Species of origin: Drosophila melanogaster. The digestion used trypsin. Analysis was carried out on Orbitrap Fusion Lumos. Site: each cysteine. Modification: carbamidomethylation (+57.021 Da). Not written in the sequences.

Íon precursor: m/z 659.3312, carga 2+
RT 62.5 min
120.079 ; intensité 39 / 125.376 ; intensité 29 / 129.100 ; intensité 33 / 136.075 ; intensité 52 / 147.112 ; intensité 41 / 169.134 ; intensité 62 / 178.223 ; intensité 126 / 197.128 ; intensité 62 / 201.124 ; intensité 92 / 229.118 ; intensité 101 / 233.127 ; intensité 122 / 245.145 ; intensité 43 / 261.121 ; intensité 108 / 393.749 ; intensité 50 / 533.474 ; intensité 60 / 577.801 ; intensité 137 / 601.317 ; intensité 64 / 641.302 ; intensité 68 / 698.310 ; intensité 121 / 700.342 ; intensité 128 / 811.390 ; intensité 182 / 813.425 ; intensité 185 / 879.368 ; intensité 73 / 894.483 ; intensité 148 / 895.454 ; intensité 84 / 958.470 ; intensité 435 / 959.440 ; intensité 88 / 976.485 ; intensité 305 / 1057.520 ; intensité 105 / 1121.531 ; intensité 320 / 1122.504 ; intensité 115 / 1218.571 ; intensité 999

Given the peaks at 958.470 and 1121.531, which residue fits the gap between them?
The separation is 163.061, consistent with tyrosine (Y) at residue mass 163.063.

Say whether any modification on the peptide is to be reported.
Yes. To report: oxidation on M7.

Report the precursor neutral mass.
Neutral mass = 2 × (m/z − 1.00728) = 1316.648 Da.

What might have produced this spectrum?
* VPYFLQM(ox)FEK - 99%

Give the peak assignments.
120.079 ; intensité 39 immonium F / 125.376 ; intensité 29 none / 129.100 ; intensité 33 y1-H2O / 136.075 ; intensité 52 immonium Y / 147.112 ; intensité 41 y1 / 169.134 ; intensité 62 a2 / 178.223 ; intensité 126 none / 197.128 ; intensité 62 b2 / 201.124 ; intensité 92 none / 229.118 ; intensité 101 none / 233.127 ; intensité 122 PY-CO internal / 245.145 ; intensité 43 none / 261.121 ; intensité 108 PY internal / 393.749 ; intensité 50 none / 533.474 ; intensité 60 none / 577.801 ; intensité 137 none / 601.317 ; intensité 64 none / 641.302 ; intensité 68 none / 698.310 ; intensité 121 y5 / 700.342 ; intensité 128 none / 811.390 ; intensité 182 y6 / 813.425 ; intensité 185 none / 879.368 ; intensité 73 none / 894.483 ; intensité 148 none / 895.454 ; intensité 84 b7 / 958.470 ; intensité 435 y7 / 959.440 ; intensité 88 none / 976.485 ; intensité 305 none / 1057.520 ; intensité 105 none / 1121.531 ; intensité 320 y8 / 1122.504 ; intensité 115 none / 1218.571 ; intensité 999 y9

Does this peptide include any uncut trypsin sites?
No missed sites.

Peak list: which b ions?
b2 and b7.

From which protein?
SD06626p (Chro, Q8T9D1), residues 263 to 272.